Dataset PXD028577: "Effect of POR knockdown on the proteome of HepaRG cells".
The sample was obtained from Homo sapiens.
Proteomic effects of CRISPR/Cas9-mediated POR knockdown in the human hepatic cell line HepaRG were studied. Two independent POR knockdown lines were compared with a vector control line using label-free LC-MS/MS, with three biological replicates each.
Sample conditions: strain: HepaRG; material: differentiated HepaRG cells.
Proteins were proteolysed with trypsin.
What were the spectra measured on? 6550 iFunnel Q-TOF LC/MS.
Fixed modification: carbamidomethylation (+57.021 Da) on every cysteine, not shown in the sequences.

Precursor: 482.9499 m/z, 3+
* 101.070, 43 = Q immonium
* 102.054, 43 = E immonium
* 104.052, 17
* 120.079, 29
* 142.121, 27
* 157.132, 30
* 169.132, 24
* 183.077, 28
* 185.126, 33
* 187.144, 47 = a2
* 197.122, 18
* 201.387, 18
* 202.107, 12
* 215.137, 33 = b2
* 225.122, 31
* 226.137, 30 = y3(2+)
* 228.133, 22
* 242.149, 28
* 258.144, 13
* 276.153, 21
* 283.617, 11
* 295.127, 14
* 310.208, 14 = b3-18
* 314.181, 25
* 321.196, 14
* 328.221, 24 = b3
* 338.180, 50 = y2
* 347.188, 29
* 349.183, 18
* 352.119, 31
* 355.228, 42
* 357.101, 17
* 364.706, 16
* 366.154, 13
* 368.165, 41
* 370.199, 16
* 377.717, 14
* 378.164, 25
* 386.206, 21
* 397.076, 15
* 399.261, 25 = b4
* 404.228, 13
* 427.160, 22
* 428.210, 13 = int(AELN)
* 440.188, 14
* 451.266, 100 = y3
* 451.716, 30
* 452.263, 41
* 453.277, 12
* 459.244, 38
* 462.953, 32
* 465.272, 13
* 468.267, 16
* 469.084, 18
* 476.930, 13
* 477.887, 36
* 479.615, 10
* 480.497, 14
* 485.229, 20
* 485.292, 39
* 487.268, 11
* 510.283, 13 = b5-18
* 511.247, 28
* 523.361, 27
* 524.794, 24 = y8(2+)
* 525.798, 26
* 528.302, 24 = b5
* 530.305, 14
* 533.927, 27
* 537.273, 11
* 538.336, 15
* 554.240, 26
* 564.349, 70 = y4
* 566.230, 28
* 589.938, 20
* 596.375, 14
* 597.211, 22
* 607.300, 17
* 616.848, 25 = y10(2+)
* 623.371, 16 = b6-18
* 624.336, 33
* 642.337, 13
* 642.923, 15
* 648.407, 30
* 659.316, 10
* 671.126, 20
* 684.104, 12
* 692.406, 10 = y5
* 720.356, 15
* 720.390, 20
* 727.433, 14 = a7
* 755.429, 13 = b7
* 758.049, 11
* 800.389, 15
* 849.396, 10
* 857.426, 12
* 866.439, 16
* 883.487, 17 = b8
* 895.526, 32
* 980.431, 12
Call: LTLAELNQILYR
P(correct): 99%
Competing matches: none found
PTMs: none; Elemental formula: C66H111N17O19; Error: +2.5 ppm; Intensity explained: 28%; Cleavages seen: 8 of 11; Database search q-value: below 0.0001